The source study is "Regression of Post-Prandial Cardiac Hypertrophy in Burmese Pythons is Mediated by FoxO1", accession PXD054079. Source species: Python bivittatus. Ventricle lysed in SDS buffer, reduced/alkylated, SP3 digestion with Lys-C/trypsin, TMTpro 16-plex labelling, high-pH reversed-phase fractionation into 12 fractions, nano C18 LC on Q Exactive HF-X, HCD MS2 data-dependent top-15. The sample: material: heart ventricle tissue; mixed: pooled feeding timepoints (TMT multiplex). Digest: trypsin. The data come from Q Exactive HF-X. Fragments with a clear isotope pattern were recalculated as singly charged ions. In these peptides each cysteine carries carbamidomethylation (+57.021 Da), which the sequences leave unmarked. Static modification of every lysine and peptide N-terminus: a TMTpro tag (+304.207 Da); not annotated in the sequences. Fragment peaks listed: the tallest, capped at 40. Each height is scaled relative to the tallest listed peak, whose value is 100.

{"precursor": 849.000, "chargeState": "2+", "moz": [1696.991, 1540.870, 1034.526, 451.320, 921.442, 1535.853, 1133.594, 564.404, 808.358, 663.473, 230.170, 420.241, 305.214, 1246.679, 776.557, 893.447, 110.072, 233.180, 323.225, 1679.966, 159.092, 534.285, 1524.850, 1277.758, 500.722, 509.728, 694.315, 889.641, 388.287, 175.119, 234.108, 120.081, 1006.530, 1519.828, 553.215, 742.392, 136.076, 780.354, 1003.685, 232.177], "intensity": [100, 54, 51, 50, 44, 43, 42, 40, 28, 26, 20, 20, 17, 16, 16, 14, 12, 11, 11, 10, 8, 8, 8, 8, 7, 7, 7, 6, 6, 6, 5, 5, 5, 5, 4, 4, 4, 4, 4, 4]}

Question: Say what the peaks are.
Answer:
| m/z | ion |
|---|---|
| 451.320 | y(1) |
| 564.404 | y(2) |
| 663.473 | y(3) |
| 776.557 | y(4) |
| 889.641 | y(5) |
| 1003.685 | y(6) |
| 1277.758 | y(8) |
| 420.241 | b(1) |
| 534.285 | b(2) |
| 694.315 | b(3) |
| 808.358 | b(4) |
| 921.442 | b(5) |
| 1034.526 | b(6) |
| 1133.594 | b(7) |
| 1246.679 | b(8) |
| 893.447 | a(5) |
| 1006.530 | a(6) |
| 1696.991 | p |
| 305.214 | tag ion |

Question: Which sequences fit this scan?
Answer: DNCNLLVLK
Chance of being right: 99%

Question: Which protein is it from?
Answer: 72 kDa type IV collagenase (MMP2, A0A9F2R595), residues 80 to 88.

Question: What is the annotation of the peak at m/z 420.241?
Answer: It is b(1) at m/z 420.241: the first residue (D), charge 1+.

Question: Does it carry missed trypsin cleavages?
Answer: No missed cleavages.